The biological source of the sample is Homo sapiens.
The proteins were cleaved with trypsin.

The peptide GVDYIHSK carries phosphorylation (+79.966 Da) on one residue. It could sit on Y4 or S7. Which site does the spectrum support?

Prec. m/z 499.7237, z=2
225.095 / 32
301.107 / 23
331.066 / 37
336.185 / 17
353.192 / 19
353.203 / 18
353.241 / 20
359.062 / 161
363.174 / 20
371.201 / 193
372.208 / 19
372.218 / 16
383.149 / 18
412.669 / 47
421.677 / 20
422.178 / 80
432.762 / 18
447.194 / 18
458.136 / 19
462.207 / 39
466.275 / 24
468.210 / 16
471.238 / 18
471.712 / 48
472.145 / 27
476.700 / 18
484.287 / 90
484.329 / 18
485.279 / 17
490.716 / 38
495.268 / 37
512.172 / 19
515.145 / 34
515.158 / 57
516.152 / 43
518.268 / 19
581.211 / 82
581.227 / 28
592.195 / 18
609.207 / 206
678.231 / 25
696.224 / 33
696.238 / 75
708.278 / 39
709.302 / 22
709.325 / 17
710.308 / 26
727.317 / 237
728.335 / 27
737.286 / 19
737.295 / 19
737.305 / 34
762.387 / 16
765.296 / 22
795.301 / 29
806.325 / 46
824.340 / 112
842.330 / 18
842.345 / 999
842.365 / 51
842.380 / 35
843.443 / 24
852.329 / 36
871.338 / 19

Answer: Y4 (GVDY(ph)IHSK). Take y3 at 371.201, y4 at 484.287 and b4 at 515.158: this evidence fits Y4 and not S7.

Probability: 0.99
Fragment ions:
842.35	y6
727.32	y5
609.21	internal DY(ph)IH
371.20	y3
359.06	internal DY(ph)
824.34	y6-H2O
484.29	y4
581.21	internal Y(ph)IHS
515.16	b4
412.67	y6-H2O^2
462.21	y7-H2O^2
490.72	precursor-H2O^2
331.07	internal DY(ph)-CO
852.33	b7
737.31	a6
472.15	internal DY(ph)I
466.28	y4-H2O
765.30	b6
709.30	y5-H2O
421.68	y6^2
353.19	y3-H2O
383.15	b6^2